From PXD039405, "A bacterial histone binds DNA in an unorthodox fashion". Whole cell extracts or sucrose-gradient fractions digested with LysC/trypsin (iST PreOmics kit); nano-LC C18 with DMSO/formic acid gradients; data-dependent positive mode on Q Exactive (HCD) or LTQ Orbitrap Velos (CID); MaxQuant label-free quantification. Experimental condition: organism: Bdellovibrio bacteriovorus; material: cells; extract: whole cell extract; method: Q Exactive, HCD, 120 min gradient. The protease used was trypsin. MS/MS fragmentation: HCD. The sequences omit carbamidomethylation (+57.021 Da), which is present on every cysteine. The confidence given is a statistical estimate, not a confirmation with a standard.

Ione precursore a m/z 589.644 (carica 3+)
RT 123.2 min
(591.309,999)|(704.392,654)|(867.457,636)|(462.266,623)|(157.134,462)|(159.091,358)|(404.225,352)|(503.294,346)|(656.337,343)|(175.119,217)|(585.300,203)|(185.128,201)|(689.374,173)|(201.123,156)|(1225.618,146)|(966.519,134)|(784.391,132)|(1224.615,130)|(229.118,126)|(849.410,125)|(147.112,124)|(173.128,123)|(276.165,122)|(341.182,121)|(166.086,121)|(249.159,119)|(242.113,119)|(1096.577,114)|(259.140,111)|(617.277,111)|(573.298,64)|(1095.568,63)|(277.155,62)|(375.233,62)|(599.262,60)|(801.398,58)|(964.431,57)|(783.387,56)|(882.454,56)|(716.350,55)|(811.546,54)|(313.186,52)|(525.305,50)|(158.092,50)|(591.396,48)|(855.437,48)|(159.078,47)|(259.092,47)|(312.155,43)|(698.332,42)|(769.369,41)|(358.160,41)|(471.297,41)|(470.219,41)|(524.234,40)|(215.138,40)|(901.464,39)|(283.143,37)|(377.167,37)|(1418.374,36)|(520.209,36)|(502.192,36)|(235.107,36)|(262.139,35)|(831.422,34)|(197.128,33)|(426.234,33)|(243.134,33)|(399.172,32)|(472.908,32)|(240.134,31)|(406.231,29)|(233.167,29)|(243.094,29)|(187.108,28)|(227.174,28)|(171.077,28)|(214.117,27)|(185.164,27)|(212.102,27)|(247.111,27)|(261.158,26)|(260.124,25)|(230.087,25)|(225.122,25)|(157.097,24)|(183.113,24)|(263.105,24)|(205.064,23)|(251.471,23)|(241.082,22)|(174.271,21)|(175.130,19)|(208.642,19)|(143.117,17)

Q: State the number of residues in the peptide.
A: The peptide is 16 residues long.

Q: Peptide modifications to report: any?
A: Negative.

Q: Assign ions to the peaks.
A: 175.119 [y1] | 276.165 [y2] | 375.233 [y3] | 462.266 [y4] | 591.309 [y5] | 704.392 [y6] | 867.457 [y7] | 966.519 [y8] | 1095.568 [y9] | 1224.615 [y10] | 185.128 [b2] | 801.398 [b8] | 158.092 [y1-NH3] | 259.140 [y2-NH3] | 573.298 [y5-H2O] | 426.234 [b5-H2O] | 525.305 [b6-H2O] | 783.387 [b8-H2O] | 882.454 [b9-H2O] | 157.134 [a2] | 173.128 [int TV-CO] | 183.113 [int TV-H2O] | 187.108 [int SV] | 197.128 [int IT-H2O] | 201.123 [int TV] | 215.138 [int IT] | 225.122 [int LE-H2O] | 229.118 [int VE] | 241.082 [int EE-H2O] | 242.113 [int TGT-H2O] | 243.134 [int LE] | 249.159 [int YL-CO] | 259.092 [int EE] | 260.124 [int TGT] | 277.155 [int YL] | 358.160 [int VEE] | 1225.618 [y10 iso1]

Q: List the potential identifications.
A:
1. AITGTVEEVYLESVTR | confident, 99%

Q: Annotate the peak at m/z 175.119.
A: Ion y1 is the peak at m/z 175.119: the last residue (R), charge 1+.